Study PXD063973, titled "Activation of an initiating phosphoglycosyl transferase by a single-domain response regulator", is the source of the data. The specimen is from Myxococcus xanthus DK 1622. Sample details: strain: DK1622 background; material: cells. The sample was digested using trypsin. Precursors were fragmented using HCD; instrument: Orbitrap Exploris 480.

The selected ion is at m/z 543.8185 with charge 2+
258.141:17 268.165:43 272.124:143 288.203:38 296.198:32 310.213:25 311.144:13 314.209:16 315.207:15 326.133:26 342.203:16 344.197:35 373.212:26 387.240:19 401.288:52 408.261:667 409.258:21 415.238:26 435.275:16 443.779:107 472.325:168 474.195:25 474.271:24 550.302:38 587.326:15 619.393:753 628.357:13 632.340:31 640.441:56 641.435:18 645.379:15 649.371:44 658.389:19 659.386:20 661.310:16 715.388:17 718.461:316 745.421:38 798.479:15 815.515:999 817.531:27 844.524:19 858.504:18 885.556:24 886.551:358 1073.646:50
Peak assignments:
y2: 288.20
y3: 401.29
y4: 472.33
y5: 619.39
y6: 718.46
y7: 815.52
y7^2: 408.26
y8: 886.55
y8^2: 443.78
b3: 272.12
internal APV: 268.17
internal PVF: 344.20
Call: AEAPVFALLR (99%)
Modified residues: none; Theoretical neutral mass: 1085.6233 Da; Intensity explained: 82%; Backbone bonds with an ion: 7 of 9; From protein: Adventurous gliding motility protein AglT (aglT, Q1D2U6); Protein's organism: Myxococcus xanthus; Measured neutral mass: 1085.622 Da; Order not shown by the fragments: A1-E2, L9-R10